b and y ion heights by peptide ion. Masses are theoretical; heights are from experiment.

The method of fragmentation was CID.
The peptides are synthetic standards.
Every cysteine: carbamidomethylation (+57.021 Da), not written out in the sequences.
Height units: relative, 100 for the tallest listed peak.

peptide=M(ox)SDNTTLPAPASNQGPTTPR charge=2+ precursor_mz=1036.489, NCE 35
350.102	1	b3
373.219	1	y3
464.145	1	b4
474.267	1	y4
563.286	1	y11++
565.192	1	b5
571.320	2	y5
628.341	4	y6
647.331	1	y13++
666.240	2	b6
703.873	1	y14++
754.397	1	y15++
756.400	2	y7
779.324	11	b7
804.921	1	y16++
861.942	1	y17++
870.443	2	y8
876.377	1	b8
919.456	1	y18++
947.414	9	b9
957.475	6	y9
962.972	1	y19++
1028.512	1	y10
1044.467	1	b10
1115.504	2	b11
1125.565	31	y11
1196.602	2	y12
1202.536	1	b12
1293.655	100	y13
1316.579	1	b13
1406.739	12	y14
1444.637	3	b14
1501.659	2	b15
1507.786	4	y15
1598.712	1	b16
1608.834	2	y16
1699.759	2	b17
1722.877	1	y17
1800.807	5	b18
1897.860	1	b19
1924.936	1	y19

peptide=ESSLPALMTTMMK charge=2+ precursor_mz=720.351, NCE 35
217.082	1	b2
278.153	1	y2
304.114	2	b3
409.194	2	y3
417.198	5	b4
428.210	1	y7++
463.729	1	y8++
510.241	4	y4
512.255	23	y9++
514.251	1	b5
568.797	3	y10++
585.288	22	b6
611.289	9	y5
612.313	2	y11++
655.829	2	y12++
698.372	6	b7
742.330	17	y6
829.412	1	b8
855.414	7	y7
926.451	4	y8
930.460	1	b9
1023.504	100	y9
1031.508	1	b10
1136.588	2	y10
1162.548	1	b11
1223.620	3	y11
1293.589	1	b12
1310.652	1	y12

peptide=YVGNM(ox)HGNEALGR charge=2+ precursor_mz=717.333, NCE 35
232.140	7	y2
263.139	4	b2
320.160	1	b3
330.177	1	y6++
345.224	7	y3
358.688	1	y7++
388.163	3	b7++
416.262	28	y4
427.217	11	y8++
434.203	3	b4
445.185	2	b8++
545.225	19	b10++
545.304	19	y5
557.757	5	y10++
581.239	7	b5
586.267	100	y11++
630.277	6	b12++
635.802	10	y12++
659.347	15	y6
775.319	5	b7
853.427	38	y8
889.362	5	b8
1000.463	10	y9
1018.405	9	b9
1089.442	8	b10
1114.506	3	y10
1171.527	10	y11
1202.526	10	b11
1259.547	8	b12
1270.596	2	y12

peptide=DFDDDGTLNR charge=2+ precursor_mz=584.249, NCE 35
175.119	33	y1
263.103	43	b2
280.661	3	y5++
289.162	19	y2
338.175	5	y6++
378.130	26	b3
395.688	4	y7++
402.246	22	y3
453.202	31	y8++
493.157	25	b4
503.294	25	y4
526.736	35	y9++
560.315	86	y5
608.183	17	b5
665.205	4	b6
675.342	41	y6
766.253	10	b7
790.369	55	y7
879.337	10	b8
905.396	100	y8
993.380	24	b9

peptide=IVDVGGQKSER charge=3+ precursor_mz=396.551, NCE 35
175.119	1	y1
196.100	1	y3++
213.160	7	b2
260.148	1	y4++
304.162	1	y2
324.177	1	y5++
328.187	1	b3
352.688	1	y6++
381.199	2	y7++
391.194	1	y3
399.229	1	b8++
427.255	1	b4
430.733	4	y8++
442.745	1	b9++
484.277	1	b5
488.246	100	y9++
507.267	1	b10++
519.289	1	y4
537.781	12	y10++
647.347	1	y5
669.357	1	b7
704.369	1	y6
761.390	1	y7
884.484	1	b9

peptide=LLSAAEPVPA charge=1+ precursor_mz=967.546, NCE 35
286.176	1	y3
314.207	1	b3
383.229	12	y4
385.245	1	b4
456.282	2	b5
512.271	3	y5
583.309	1	y6
585.324	22	b6
654.346	1	y7
682.377	4	b7
741.378	4	y8
781.445	100	b8
854.462	1	y9
878.498	3	b9

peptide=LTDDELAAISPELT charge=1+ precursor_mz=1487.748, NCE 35
445.193	2	b4
459.245	3	y4
546.277	6	y5
574.235	2	b5
659.361	4	y6
687.320	3	b6
730.398	6	y7
758.357	8	b7
801.435	10	y8
829.394	59	b8
914.519	10	y9
942.478	100	b9
1029.510	61	b10
1043.562	2	y10
1126.563	3	b11
1158.589	1	y11
1255.605	27	b12
1368.689	77	b13
1374.663	1	y13

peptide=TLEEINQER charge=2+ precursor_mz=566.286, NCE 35
175.119	3	y1
215.139	21	b2
273.635	1	y4++
304.162	13	y2
330.177	1	y5++
344.182	11	b3
432.220	11	y3
459.220	29	y7++
473.224	18	b4
515.762	5	y8++
546.263	52	y4
586.308	14	b5
659.347	25	y5
700.351	3	b6
788.390	41	y6
828.410	7	b7
917.432	100	y7
957.452	6	b8
1030.516	1	y8